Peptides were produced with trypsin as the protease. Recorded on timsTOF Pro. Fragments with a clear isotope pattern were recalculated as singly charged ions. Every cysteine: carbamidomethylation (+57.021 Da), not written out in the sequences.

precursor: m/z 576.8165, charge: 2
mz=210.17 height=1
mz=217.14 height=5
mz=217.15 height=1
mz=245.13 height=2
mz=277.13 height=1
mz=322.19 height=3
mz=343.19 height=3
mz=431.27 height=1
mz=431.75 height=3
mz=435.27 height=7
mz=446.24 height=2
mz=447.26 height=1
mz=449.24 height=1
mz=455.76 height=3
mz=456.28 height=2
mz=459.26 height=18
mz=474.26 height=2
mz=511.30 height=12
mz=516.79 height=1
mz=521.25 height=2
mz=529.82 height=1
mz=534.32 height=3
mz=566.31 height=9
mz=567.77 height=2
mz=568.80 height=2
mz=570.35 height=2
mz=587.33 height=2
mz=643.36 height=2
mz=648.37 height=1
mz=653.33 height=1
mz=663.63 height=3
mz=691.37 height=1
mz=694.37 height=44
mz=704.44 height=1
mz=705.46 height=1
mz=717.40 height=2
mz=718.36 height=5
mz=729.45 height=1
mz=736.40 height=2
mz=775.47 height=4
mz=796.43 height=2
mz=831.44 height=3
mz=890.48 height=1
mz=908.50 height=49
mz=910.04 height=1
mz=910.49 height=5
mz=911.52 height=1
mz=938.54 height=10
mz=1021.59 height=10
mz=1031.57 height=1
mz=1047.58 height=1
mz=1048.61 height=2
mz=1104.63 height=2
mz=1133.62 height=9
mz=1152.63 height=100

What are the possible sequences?
MLK(+86.04)QMLFR [good]

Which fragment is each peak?
y2 (322.19), y3 (435.27), y4 (566.31), y5 (694.37), y6 (908.50), y7 (1021.59), y7^2+ (511.30), b2 (245.13), b3 (459.26), b4 (587.33), b5 (718.36), b6 (831.44), y6-NH3^2+ (446.24), a2 (217.14), a3 (431.27), parent (1152.63), int(LK(+86.04)Q) (456.28)

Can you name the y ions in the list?
y2, y3, y4, y5, y6 and y7.